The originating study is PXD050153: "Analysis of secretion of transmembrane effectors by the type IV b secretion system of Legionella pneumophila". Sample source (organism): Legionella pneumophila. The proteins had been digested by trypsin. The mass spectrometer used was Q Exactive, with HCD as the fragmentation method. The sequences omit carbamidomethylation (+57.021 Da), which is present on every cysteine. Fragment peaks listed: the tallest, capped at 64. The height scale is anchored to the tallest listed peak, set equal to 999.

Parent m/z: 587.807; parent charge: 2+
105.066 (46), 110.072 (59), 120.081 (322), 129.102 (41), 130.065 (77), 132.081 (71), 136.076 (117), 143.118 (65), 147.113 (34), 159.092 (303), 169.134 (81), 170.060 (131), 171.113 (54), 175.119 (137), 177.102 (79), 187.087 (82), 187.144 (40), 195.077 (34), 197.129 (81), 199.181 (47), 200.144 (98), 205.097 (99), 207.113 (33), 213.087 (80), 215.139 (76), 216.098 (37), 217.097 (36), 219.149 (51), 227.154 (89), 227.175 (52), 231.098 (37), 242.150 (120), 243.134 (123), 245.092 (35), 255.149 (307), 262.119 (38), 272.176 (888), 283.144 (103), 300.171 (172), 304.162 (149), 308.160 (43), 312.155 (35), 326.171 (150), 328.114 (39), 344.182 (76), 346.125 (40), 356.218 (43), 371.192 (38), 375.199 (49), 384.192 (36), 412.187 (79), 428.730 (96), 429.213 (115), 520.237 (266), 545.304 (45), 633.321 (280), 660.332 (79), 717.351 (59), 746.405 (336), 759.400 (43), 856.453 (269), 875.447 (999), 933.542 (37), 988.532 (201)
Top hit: WIELISEER
Probability: 90%
Modifications: none; Elemental formula: C53H83N13O17; Calculated mass: 1173.6030 Da; Explained intensity: 54%; Backbone bonds with an ion: 7 of 8; Observed mass: 1173.599 Da; Order taken from the database: S6-E7
Fragment assignments:
175.119,y1
304.162,y2
520.237,y4
633.321,y5
746.405,y6
875.447,y7
988.532,y8
300.171,b2
429.213,b3
308.160,y5-H2O++
272.176,a2
199.181,internal-LI-CO
215.139,internal-IE-CO
227.175,internal-LI
243.134,internal-IE
328.114,internal-SEE-H2O
346.125,internal-SEE
356.218,internal-IEL
159.092,imm. W